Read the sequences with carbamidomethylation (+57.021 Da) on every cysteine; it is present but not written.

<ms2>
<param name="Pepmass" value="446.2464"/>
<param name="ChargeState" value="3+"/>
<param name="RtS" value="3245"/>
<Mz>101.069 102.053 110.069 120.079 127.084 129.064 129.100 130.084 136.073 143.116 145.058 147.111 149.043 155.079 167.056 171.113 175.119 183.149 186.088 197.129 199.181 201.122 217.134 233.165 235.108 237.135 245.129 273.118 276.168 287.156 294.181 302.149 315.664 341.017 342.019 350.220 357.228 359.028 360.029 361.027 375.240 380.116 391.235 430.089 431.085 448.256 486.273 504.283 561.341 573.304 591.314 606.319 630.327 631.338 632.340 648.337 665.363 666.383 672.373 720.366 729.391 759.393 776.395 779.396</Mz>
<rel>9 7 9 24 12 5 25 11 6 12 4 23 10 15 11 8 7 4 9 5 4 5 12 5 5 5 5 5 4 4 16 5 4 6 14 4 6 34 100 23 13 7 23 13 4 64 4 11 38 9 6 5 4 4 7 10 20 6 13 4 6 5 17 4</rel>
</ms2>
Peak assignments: y1 +K at 147.111 | y2 +F at 294.181 | y3 +P at 391.235 | y4 +G at 448.256 | y5 +L at 561.341 | b2 +KF at 276.168 | b3 +V at 375.240 | b4 +E at 504.283 | b5 +S at 591.314 | b6 +G at 648.337 | b7 +Q at 776.395 | y1-NH3 at 130.084 | y6-NH3 at 672.373 | y7-NH3 at 729.391 | b3-H2O at 357.228 | b4-H2O at 486.273 | b5-H2O at 573.304 | b5-H2O^2+ at 287.156 | b6-H2O at 630.327 | b6-H2O^2+ at 315.664 | int SGQ at 273.118 | int GPF at 302.149 | immonium F at 120.079
Candidates, best first:
  KFVESGQLGPFK | 0.99
Modified residues: none; Theoretical neutral mass: 1335.7187 Da; Error: -1.0 ppm; Bonds covered: 10 of 11; Source protein: Uptake hydrogenase large subunit (EHO51_17480, A0A3G8MAN2); Protein positions: 198-209; Measured neutral mass: 1335.717 Da; Order not fixed by the main ion series: K1-F2

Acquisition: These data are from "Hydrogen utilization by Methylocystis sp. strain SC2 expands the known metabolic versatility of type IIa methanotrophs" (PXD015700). The origin of the sample is Methylocystis hydrogenophila. Recorded for this sample: strain: SC2; material: cells. The proteins were cleaved with trypsin. The peptides were measured on Q Exactive.